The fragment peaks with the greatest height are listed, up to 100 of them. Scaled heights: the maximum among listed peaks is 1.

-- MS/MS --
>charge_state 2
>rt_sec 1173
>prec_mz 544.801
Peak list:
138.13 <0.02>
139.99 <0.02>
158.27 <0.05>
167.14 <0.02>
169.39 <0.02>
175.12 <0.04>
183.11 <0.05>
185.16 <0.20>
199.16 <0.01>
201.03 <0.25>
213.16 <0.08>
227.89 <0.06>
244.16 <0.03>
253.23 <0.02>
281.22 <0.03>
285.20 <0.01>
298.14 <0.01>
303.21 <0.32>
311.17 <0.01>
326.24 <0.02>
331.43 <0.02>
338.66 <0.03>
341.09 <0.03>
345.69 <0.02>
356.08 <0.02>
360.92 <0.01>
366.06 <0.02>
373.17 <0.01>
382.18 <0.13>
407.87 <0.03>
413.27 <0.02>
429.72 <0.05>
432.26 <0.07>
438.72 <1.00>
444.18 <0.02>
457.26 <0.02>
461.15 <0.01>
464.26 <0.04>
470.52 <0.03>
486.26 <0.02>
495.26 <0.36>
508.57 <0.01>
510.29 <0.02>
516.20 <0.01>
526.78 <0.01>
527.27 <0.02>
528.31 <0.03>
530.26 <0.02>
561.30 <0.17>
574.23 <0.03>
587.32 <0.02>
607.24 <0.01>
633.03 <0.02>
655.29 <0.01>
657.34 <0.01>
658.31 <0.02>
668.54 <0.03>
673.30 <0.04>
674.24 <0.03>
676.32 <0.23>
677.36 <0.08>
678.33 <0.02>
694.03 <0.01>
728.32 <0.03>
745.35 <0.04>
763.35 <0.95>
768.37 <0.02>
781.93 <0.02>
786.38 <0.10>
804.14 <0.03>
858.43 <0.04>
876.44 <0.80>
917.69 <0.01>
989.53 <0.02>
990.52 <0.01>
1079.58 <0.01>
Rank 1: VLISDEEKR
Chance of being right: 99%
Modified residues: none
Monoisotopic mass: 1087.5873 Da
Share of listed intensity explained: 78%
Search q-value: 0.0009
Peak assignments: 175.12 y1 | 185.16 a2 | 213.16 b2 | 285.20 y2-H2O | 303.21 y2 | 326.24 b3 | 338.66 y5^2 | 373.17 y6-H2O^2 | 382.18 y6^2 | 413.27 b4 | 429.72 y7-H2O^2 | 432.26 y3 | 438.72 y7^2 | 461.15 internal-SDEE | 486.26 y8-H2O^2 | 495.26 y8^2 | 510.29 b5-H2O | 561.30 y4 | 657.34 b6 | 658.31 y5-H2O | 676.32 y5 | 745.35 y6-H2O | 763.35 y6 | 768.37 b7-H2O | 786.38 b7 | 858.43 y7-H2O | 876.44 y7 | 989.53 y8

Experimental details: Source species: Bombyx mori. Proteins extracted, separated by SDS-PAGE, in-gel digested; peptides analysed by shotgun nanoflow LC-MS/MS on an Ettan MDLC system coupled to an LTQ-Orbitrap. Protein digestion was performed with trypsin. Instrument for these spectra: LTQ Orbitrap.